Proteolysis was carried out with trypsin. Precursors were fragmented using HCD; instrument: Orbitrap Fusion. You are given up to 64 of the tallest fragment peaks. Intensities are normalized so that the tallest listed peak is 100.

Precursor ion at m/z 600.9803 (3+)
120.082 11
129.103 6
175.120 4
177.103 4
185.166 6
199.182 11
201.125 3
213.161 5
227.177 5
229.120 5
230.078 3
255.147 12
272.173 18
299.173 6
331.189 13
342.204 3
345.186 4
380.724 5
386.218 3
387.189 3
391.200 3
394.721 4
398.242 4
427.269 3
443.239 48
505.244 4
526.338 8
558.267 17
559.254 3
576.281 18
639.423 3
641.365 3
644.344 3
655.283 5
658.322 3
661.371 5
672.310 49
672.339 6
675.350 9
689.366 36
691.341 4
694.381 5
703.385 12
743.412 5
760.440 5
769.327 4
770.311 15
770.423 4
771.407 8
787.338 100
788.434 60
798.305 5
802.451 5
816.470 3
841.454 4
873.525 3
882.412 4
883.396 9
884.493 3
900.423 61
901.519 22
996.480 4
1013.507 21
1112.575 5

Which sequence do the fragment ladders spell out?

With a charge of 3+, the precursor at m/z 600.9803 amounts to 1799.919 Da as a neutral molecule.

y ions read from the C-terminal end; the starting point is water plus a proton (19.018):
y1 175.120: +156.102 = R
y2 272.173: +97.053 = P
y3 386.218: +114.045 = N
y4 443.239: +57.021 = G
y5 558.267: +115.028 = D
y6 672.310: +114.043 = N
y7 787.338: +115.028 = D
y8 900.423: +113.085 = L/I
y9 1013.507: +113.084 = L/I
y10 1112.575: +99.068 = V
From: last y ion; to: whole peptide (MH+); difference: 688.35 = a stretch of undetermined residues

b series, reading in from the N-terminus, initial value a proton (1.007):
b(n) 391.200: +390.193 = a stretch of undetermined residues
b(n) 505.244: +114.044 = N
b(n) 576.281: +71.037 = A
b(n) 689.366: +113.085 = L/I
b(n) 788.434: +99.068 = V
b(n) 901.519: +113.085 = L/I

These steps get as far as {390.193}NALVLLDNDGNPR, leaving the gaps open. L is written for L/I.

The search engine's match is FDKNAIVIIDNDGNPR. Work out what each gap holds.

- FDK: calculated 390.190, observed 390.193
Its calculated mass is 1799.917 Da, and the precursor gives 1799.919.

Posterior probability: 0.99
Ion assignments: 120.08 -> immonium F; 175.12 -> y1; 185.17 -> internal-IV-CO; 199.18 -> internal-II-CO; 201.13 -> internal-ID-CO; 213.16 -> internal-IV; 227.18 -> internal-II; 229.12 -> internal-ID; 230.08 -> internal-DN; 255.15 -> y2-NH3; 272.17 -> y2; 299.17 -> internal-NAI; 342.20 -> internal-IID; 345.19 -> b6^2; 386.22 -> y3; 391.20 -> b3; 394.72 -> b7^2; 398.24 -> internal-NAIV; 427.27 -> internal-KNAI; 443.24 -> y4; 505.24 -> b4; 558.27 -> y5; 559.25 -> b5-NH3; 576.28 -> b5; 655.28 -> y6-NH3; 661.37 -> a6; 672.31 -> y6; 672.34 -> b6-NH3; 689.37 -> b6; 760.44 -> a7; 769.33 -> y7-H2O; 770.31 -> y7-NH3; 770.42 -> b7-H2O; 771.41 -> b7-NH3; 787.34 -> y7; 788.43 -> b7; 873.53 -> a8; 882.41 -> y8-H2O; 883.40 -> y8-NH3; 884.49 -> b8-NH3; 900.42 -> y8; 901.52 -> b8; 996.48 -> y9-NH3; 1013.51 -> y9; 1112.58 -> y10